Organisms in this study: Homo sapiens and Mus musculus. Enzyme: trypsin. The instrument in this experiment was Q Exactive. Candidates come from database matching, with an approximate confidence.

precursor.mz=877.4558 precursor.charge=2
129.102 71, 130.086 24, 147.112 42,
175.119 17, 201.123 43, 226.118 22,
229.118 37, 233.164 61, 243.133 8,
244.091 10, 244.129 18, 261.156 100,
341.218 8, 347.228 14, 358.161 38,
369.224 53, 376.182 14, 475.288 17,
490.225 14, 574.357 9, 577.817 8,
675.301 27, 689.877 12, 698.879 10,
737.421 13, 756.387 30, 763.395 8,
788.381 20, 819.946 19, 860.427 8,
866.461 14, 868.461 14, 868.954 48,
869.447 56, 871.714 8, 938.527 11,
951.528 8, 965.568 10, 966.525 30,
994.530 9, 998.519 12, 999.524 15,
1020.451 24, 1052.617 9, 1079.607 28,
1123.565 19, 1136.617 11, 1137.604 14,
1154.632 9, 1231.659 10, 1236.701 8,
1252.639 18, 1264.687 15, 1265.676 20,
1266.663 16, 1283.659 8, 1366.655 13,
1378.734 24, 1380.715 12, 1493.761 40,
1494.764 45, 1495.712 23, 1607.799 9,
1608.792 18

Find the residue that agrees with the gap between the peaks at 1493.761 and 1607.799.
Subtraction gives 114.038, which matches the residue mass of asparagine (N) (114.043).

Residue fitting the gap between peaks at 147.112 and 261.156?
The difference is 114.044, which corresponds to asparagine (N), residue mass 114.043.

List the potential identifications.
DLEIERPILGQNDNK (prob. 0.99)

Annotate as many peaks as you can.
y1-H2O 129.102 | y1-NH3 130.086 | y1 147.112 | a2 201.123 | b2 229.118 | int(LE) 243.133 | y2-NH3 244.129 | y2 261.156 | b3 358.161 | y3 376.182 | y4 490.225 | y10++ 577.817 | y6 675.301 | b12++ 689.877 | y12++ 698.879 | b6 756.387 | y13++ 763.395 | y7 788.381 | y14++ 819.946 | parent-H2O++ 868.461 | parent-NH3++ 868.954 | a8 938.527 | b8 966.525 | y9 998.519 | y9 M+1 999.524 | b9 1079.607 | b10 1136.617 | y10-NH3 1137.604 | y10 1154.632 | b11 1264.687 | y11 1283.659 | b12 1378.734 | b13 1493.761 | b13 M+1 1494.764 | b14 1607.799 | b14 M+1 1608.792